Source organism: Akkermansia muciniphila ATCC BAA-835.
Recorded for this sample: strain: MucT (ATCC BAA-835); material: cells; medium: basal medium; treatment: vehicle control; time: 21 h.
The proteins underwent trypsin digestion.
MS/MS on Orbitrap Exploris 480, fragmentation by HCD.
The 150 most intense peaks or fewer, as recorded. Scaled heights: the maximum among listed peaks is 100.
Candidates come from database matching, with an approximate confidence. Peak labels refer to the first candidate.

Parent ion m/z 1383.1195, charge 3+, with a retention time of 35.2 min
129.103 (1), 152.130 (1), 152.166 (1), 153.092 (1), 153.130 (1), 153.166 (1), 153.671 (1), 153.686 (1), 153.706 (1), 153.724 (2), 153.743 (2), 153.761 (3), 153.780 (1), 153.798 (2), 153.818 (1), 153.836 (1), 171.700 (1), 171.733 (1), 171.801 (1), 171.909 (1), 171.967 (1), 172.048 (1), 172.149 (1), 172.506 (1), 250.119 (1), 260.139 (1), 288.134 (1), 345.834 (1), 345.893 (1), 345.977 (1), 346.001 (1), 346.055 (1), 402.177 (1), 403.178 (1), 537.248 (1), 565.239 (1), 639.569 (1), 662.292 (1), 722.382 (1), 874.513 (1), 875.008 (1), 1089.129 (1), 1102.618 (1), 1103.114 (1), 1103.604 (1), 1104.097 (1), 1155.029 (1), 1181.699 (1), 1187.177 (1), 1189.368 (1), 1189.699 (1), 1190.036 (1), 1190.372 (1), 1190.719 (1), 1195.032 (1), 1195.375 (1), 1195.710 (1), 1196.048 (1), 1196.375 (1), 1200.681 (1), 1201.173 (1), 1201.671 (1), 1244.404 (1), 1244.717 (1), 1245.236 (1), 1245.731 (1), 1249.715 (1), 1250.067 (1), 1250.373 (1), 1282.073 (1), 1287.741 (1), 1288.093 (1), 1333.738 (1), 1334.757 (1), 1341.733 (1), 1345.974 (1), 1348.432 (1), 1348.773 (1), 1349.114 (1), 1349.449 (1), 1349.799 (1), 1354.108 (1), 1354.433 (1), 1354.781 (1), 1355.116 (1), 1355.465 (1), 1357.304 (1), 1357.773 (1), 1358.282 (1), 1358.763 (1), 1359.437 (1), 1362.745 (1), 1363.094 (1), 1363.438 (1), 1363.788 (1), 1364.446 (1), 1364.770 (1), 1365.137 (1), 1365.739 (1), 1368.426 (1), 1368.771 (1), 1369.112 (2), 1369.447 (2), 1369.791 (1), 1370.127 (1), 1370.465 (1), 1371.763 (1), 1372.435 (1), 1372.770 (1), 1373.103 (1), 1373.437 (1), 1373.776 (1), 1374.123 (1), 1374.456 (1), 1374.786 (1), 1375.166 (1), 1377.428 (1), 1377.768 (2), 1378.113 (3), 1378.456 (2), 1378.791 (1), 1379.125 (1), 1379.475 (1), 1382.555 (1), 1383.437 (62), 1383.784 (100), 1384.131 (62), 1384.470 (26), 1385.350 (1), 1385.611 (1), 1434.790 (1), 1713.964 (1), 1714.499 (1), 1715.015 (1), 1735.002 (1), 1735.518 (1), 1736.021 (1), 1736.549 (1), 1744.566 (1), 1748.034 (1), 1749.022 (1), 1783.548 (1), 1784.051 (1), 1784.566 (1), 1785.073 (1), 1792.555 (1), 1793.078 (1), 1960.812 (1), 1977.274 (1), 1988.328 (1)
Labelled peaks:
- 1378.11: precursor-NH3^3+ 2nd isotope
- 1377.77: precursor-NH3^3+ isotope
- 1378.46: precursor-NH3^3+ 3rd isotope
- 1377.43: precursor-NH3^3+
- 1103.11: b19^2+ isotope
- 402.18: b3
- 1102.62: b19^2+
- 288.13: b2
- 1784.57: y33-NH3^2+ 2nd isotope
- 565.24: b4
- 1784.05: y33-NH3^2+ isotope
- 1201.17: b21^2+ isotope
- 1244.72: y23^2+
- 1736.02: y32-NH3^2+ 2nd isotope
- 874.51: y16^2+
- 537.25: a4
- 260.14: a2
- 1201.67: b21^2+ 2nd isotope
- 1735.52: y32-NH3^2+ isotope
- 1187.18: y22-H2O^2+
- 1357.30: y25^2+
- 1783.55: y33-NH3^2+
- 722.38: y6
- 403.18: b3 isotope
- 1200.68: b21^2+
- 1735.00: y32-NH3^2+
- 1785.07: y33-NH3^2+ 3rd isotope
- 875.01: y16^2+ isotope
- 1749.02: y16 isotope
- 1748.03: y16
- 662.29: b5
- 1434.79: b12
Peptide: TWNYPPPPVIIRPQPPPPRPVPPSPIPLPVKPSLYRS
Chance of being right: 90%
Molecular formula: C200H308N50O46
Mass error: +1.6 ppm
Bonds covered: 9 of 36
Measured neutral mass: 4146.337 Da
Stretches of unproven order: T1-W2, P6-R12, P13-Q14, P15-R19, P20-V21, P22-K31, P32-S37